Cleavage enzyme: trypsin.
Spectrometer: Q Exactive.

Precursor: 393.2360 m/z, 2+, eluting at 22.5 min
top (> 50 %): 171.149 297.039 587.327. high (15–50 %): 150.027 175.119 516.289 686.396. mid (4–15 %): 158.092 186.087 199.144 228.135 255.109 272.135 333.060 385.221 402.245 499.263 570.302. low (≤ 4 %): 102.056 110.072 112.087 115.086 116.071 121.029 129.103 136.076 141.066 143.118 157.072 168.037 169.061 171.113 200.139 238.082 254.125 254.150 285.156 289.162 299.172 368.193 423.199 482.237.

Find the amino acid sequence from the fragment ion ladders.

For precursor m/z 393.2360 and charge 2+: neutral mass 784.457 Da.

y series, reading in from the C-terminus, initial value water plus a proton (19.018):
y1 175.119: +156.101 = R
y2 289.162: +114.043 = N
y3 402.245: +113.083 = L/I
y4 516.289: +114.044 = N
y5 587.327: +71.038 = A
y6 686.396: +99.069 = V
From the final y ion to the whole peptide (MH+): 99.07 = V

For the matched peptide, VVANLNR, the calculated mass is 784.456 Da. Note that the steps do not separate L from I.

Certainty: very strong
Annotated peaks: 587.327 y5+, 171.149 a2+, 686.396 y6+, 175.119 y1+, 516.289 y4+, 186.087 int. AN, 199.144 b2+, 272.135 y2-NH3+, 570.302 y5-NH3+, 499.263 y4-NH3+, 402.245 y3+, 158.092 y1-NH3+, 385.221 y3-NH3+, 228.135 int. NL, 289.162 y2+, 143.118 int. VA-CO, 112.087 immonium R-NH3, 285.156 int. VAN, 299.172 int. ANL, 171.113 int. VA, 200.139 int. NL-CO